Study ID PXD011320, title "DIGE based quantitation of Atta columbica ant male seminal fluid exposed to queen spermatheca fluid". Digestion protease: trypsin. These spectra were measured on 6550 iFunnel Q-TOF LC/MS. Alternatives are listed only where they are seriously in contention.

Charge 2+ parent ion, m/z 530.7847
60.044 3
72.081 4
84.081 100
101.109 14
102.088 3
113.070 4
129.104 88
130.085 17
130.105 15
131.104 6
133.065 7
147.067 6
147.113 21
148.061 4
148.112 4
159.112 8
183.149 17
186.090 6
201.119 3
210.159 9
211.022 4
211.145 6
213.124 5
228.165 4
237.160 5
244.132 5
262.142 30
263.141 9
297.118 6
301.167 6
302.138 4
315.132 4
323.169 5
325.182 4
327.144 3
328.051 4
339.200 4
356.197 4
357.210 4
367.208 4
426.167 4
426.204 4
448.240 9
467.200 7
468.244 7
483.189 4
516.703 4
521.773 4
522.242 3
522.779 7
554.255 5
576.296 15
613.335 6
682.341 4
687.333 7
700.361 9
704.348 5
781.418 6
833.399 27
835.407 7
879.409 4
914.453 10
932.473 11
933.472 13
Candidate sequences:
- KVEQGASVDK	0.99
Chemical formula: C44H77N13O17
Precursor error: -1.1 ppm
Bonds covered: 8 of 9
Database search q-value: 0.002
Observed mass: 1059.555 Da
Termini: one end was not made by the enzyme
Order taken from the database: G5-A6
Interpreted peaks: 84.08 [Imm-K-NH3], 129.10 [y1-H2O+], 262.14 [y2+], 833.40 [y8+], 147.11 [y1+], 130.09 [y1-NH3+], 130.11 [y1-H2O+ isotope], 576.30 [y6+], 101.11 [a1+], 932.47 [y9+], 914.45 [b9+], 210.16 [b2-H2O+], 263.14 [b5-NH3++], 700.36 [b7+], 448.24 [y4+], 687.33 [y7-NH3+], 468.24 [b4-NH3+], 297.12 [EQG-H2O internal], 781.42 [b8-H2O+], 211.15 [b2-NH3+], 613.34 [b6+], 704.35 [y7+], 244.13 [y2-H2O+], 339.20 [b3-H2O+], 682.34 [b7-H2O+], 521.77 [prec-H2O++], 315.13 [EQG internal], 72.08 [Imm-V], 357.21 [b3+], 60.04 [Imm-S]